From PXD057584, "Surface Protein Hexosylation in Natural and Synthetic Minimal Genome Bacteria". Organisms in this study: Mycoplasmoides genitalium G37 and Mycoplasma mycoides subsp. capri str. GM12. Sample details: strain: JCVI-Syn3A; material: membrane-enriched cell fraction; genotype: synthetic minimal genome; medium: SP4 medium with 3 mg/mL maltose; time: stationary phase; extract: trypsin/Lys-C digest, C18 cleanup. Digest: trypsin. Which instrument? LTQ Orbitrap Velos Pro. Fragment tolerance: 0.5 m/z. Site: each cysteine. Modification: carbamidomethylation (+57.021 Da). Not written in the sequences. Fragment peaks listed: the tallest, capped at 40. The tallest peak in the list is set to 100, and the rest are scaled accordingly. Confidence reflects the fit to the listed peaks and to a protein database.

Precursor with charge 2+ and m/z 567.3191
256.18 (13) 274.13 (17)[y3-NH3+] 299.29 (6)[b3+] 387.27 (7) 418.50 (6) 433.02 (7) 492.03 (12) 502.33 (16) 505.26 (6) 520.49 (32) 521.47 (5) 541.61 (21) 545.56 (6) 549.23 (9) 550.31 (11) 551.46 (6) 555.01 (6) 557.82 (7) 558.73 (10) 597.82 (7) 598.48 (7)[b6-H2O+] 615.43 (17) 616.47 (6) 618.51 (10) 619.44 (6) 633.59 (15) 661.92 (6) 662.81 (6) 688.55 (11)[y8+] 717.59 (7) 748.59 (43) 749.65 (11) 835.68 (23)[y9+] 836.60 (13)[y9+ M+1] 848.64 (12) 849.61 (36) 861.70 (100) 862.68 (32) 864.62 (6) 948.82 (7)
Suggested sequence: NALFGIGVASGK [uncertain, 50%]